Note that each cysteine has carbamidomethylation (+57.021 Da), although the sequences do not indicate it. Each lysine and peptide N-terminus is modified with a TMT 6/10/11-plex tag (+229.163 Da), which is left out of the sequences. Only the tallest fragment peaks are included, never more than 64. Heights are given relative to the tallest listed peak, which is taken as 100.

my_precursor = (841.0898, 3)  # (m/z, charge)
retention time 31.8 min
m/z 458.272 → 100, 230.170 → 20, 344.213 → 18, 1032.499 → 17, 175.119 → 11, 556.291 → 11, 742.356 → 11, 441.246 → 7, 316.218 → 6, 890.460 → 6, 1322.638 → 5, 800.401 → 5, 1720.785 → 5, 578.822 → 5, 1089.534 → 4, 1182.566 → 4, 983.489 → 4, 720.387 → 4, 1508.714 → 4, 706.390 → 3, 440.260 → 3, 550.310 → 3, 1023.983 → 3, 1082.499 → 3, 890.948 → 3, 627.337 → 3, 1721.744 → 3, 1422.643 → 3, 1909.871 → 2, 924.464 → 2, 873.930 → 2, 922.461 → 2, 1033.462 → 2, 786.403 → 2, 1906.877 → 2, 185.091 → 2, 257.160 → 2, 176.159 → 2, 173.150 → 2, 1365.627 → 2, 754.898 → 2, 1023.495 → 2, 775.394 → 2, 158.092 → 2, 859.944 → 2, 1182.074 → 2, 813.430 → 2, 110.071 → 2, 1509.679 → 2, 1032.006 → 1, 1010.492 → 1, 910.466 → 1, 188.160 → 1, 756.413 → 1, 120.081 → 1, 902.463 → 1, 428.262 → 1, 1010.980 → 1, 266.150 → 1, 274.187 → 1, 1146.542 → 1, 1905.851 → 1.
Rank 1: NPDADKGPWCFTTDPSVR
ID confidence: confident
Calculated mass: 2520.2473 Da; Precursor error: +0.1 ppm; Residues whose order the peaks leave open: P2-D3, A4-D5, P8-W9, T13-D14, P15-S16
What each peak is: 458.272: y4; 230.170: intact tag; 344.213: b1; 1032.499: b14^2; 175.119: y1; 556.291: b3; 742.356: b5; 441.246: y4-17; 316.218: a1; 890.460: y13^2; 800.401: b10^2; 578.822: b7^2; 1089.534: y17^2; 983.489: y15^2; 720.387: b9^2; 440.260: y4-18; 550.310: b6^2; 1023.983: b14-17^2; 1082.499: y9; 1422.643: y12; 924.464: b12^2; 873.930: b11^2; 922.461: y8; 185.091: PS internal; 257.160: y2-17; 1365.627: y11; 1023.495: b14-18^2; 775.394: y7; 158.092: y1-17; 813.430: PDADKG internal; 756.413: PDADK internal; 120.081: immonium F; 274.187: y2

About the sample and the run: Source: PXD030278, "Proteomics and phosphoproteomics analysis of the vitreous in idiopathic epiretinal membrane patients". In terms of species, the sample is from Homo sapiens. The study characterizes the vitreous proteome and phosphoproteome of patients with idiopathic epiretinal membrane, compared with patients with idiopathic macular hole as controls, to find fibrosis-related biomarkers and therapeutic targets. Samples were TMT-labelled and pooled, with parallel reaction monitoring used for verification. Recorded for this sample: material: vitreous humor. Digested with trypsin. These are HCD spectra acquired on Orbitrap Exploris 480.